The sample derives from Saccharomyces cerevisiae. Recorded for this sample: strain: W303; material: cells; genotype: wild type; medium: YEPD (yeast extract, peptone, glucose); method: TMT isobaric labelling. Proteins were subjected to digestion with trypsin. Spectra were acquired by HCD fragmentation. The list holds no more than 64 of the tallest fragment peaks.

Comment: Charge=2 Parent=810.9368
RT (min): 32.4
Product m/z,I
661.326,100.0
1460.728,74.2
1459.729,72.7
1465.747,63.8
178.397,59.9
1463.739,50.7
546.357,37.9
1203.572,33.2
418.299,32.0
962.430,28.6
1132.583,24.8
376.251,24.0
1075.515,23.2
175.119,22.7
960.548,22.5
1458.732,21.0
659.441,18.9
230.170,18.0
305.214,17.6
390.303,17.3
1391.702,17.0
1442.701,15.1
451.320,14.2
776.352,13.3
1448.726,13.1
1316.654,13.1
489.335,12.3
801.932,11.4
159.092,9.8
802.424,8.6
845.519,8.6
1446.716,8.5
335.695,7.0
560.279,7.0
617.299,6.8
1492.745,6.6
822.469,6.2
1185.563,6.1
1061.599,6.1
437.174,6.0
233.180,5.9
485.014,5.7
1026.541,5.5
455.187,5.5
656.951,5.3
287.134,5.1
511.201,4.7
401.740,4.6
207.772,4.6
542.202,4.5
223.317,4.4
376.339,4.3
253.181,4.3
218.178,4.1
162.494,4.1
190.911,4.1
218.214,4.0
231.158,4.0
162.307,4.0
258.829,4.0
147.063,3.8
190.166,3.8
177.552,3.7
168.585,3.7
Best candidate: (+304.21)-LQIWDTAGQER
Estimated probability: 65%
Lower-ranked matches: (+304.21)-LQLWDTAGQER (30%)
These differ only by I and L, which have the same mass.
Measured neutral mass: 1619.859 Da
Ion assignments under the best match: 159.092 [Imm-W], 175.119 [y1], 287.134 [y2-NH3], 305.214 [whole tag], 390.303 [a1], 418.299 [b1], 546.357 [b2], 560.279 [y5], 659.441 [b3], 661.326 [y6], 776.352 [y7], 801.932 [p-H2O++], 802.424 [p-NH3++], 845.519 [b4], 960.548 [b5], 962.430 [y8], 1061.599 [b6], 1075.515 [y9], 1185.563 [y10-H2O], 1203.572 [y10]